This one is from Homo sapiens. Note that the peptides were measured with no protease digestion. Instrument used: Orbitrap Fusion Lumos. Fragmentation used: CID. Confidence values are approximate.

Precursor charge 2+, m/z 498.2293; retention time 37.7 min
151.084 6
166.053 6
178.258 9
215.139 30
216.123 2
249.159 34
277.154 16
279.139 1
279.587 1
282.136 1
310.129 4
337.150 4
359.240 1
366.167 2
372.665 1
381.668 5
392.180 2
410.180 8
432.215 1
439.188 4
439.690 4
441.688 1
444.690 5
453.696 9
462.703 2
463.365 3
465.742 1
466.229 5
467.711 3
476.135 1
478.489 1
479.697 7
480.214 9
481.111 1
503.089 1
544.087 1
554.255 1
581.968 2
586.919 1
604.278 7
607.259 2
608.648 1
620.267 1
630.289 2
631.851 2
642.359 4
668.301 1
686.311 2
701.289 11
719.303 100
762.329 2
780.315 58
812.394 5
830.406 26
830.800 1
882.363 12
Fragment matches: 166.053 y1, 279.139 y2, 366.167 y3, 604.278 y5, 719.303 y6, 882.363 y7, 441.688 y7 2+, 277.154 b2, 392.180 b3, 630.289 b5, 830.406 b7, 215.139 y2-CH4SO, 701.289 y6-H2O, 812.394 b7-H2O, 249.159 a2, 466.229 prec-CH4SO 2+
Match: IYDTHSLM(+15.99)
Estimated confidence: 99%
PTMs: oxidation on M8
Intensity explained: 59%
Bonds covered: 6 of 7
Protein: Protein lifeguard 4 (TMBIM4, Q9HC24)
Residues whose order the peaks leave open: T4-H5